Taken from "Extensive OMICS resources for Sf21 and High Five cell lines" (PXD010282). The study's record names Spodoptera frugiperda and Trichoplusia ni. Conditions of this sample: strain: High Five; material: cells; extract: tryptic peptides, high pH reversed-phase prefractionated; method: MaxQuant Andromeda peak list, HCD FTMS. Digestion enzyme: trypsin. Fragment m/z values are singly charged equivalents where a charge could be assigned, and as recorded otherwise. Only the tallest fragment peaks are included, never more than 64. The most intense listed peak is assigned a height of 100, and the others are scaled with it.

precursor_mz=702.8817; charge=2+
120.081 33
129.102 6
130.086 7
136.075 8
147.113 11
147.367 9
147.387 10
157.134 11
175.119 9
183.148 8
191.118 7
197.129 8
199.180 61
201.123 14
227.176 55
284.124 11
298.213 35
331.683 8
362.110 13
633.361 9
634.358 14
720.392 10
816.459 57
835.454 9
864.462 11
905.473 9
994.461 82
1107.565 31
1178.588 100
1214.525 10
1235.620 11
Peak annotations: 147.113 y1 +K, 633.361 y5, 720.392 y6 +S, 994.461 y8 +C[Carbamidomethyl]N, 1178.588 y10 +AI, 227.176 b2 +LI, 298.213 b3 +A, 129.102 y1-H2O, 130.086 y1-NH3, 199.180 a2, 362.110 internal-C[Carbamidomethyl]NS, 120.081 imm(F)
ID: LIAIC[Carbamidomethyl]NSPLEFK
Probability: 99%
Mods: carbamidomethylation on C5
Formula: C64H105N15O18S
Bond coverage: 6 of 11
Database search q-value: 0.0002
Source protein: THAP domain-containing protein 5-like isoform X1 (LOC113491866, A0A7E5V976)
Precursor neutral mass: 1403.749 Da
Stretches of unproven order: C5-N6, P8-F11